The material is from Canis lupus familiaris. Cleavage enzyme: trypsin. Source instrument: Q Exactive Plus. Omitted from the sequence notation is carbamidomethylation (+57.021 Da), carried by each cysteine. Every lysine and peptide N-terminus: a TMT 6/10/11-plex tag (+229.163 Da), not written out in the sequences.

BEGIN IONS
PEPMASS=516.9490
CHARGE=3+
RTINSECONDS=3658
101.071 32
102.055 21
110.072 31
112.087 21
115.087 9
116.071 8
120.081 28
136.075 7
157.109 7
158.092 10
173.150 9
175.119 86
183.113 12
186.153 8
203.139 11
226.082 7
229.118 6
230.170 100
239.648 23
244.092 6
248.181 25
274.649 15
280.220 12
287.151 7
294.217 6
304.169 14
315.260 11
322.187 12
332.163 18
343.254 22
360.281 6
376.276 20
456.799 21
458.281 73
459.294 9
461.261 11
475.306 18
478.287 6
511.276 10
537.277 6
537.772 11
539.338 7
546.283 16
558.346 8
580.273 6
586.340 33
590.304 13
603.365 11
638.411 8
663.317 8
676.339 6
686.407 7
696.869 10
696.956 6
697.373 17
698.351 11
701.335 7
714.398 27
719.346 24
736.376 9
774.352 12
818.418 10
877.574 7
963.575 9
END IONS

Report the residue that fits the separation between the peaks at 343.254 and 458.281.
The interval measures 115.027 and matches aspartate (D), residue mass 115.027.

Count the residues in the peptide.
It contains 10 residues.

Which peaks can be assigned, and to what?
- y1, 175.119
- y3, 478.287
- y3²⁺, 239.648
- y4²⁺, 304.169
- y5, 736.376
- y8²⁺, 546.283
- b1, 343.254
- b2, 458.281
- b3, 586.340
- b4, 714.398
- y1-H2O, 157.109
- y1-NH3, 158.092
- y3-NH3, 461.261
- y4-NH3, 590.304
- y5-NH3, 719.346
- y6-NH3, 818.418
- y8-H2O²⁺, 537.277
- y8-NH3²⁺, 537.772
- b4-NH3, 697.373
- a1, 315.260
- a3, 558.346
- a4, 686.407
- parent-NH3³⁺, 511.276
- int. VE, 229.118
- int. DQ, 244.092
- imm. Q, 101.071
- imm. E, 102.055
- imm. R-NH3, 112.087
- imm. F, 120.081
- tag ion, 230.170

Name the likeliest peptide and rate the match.
- LDQQVEEFRR (prob. 99%)

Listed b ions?
b1, b2, b3 and b4.